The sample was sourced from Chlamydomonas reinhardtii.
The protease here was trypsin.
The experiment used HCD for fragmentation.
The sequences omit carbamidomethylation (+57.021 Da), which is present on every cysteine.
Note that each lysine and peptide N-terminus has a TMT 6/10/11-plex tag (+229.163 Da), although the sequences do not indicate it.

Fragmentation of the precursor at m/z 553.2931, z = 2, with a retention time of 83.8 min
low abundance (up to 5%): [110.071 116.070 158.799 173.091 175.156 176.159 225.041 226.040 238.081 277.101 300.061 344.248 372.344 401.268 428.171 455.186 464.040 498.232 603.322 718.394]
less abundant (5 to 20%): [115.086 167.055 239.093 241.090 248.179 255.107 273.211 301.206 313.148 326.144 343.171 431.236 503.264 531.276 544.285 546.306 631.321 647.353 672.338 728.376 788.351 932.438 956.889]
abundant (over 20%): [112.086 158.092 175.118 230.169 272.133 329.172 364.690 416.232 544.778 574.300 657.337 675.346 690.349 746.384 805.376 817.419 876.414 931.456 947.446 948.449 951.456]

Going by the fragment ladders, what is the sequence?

The precursor, m/z 553.2931 with charge state 2+, has neutral mass 1104.572 Da.

y series, reading in from the C-terminus, initial value water plus a proton (19.018):
y1 175.118: +156.100 = R
y(n) 431.236: +256.118 = tentatively Q + Q
y(n) 603.322: +172.086 = possibly A + T (order not shown)
y(n) 690.349: +87.027 = S
y(n) 805.376: +115.027 = D
What remains between the final y ion and the whole peptide (MH+)? 300.20 = A with the terminal +229.16

Take a proton (1.007) as the start and read the b series from the N-terminus:
b1 301.206: +300.199 = A with the terminal +229.16
b2 416.232: +115.026 = D
b3 503.264: +87.032 = S
b4 574.300: +71.036 = A
b5 675.346: +101.046 = T
b6 746.384: +71.038 = A
b7 817.419: +71.035 = A
b8 931.456: +114.037 = N
Subtract the last b ion from the whole peptide (MH+, less water): 156.11 = R

The matching peptide is ADSATAANR; 1104.573 Da is its calculated mass.

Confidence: 99%
Peak assignments: immonium R-NH3 (112.086), y1-NH3 (158.092), AT internal (173.091), y1 (175.118), intact tag (230.169), y2-NH3 (272.133), a1 (273.211), b1 (301.206), y3-NH3 (343.171), b2 (416.232), y4 (431.236), b3 (503.264), p-H2O++ (544.285), p-NH3++ (544.778), a4 (546.306), b4 (574.300), y6 (603.322), a5 (647.353), b5-H2O (657.337), y7-H2O (672.338), b5 (675.346), y7 (690.349), a6 (718.394), b6-H2O (728.376), b6 (746.384), y8-NH3 (788.351), y8 (805.376), b7 (817.419), b8 (931.456)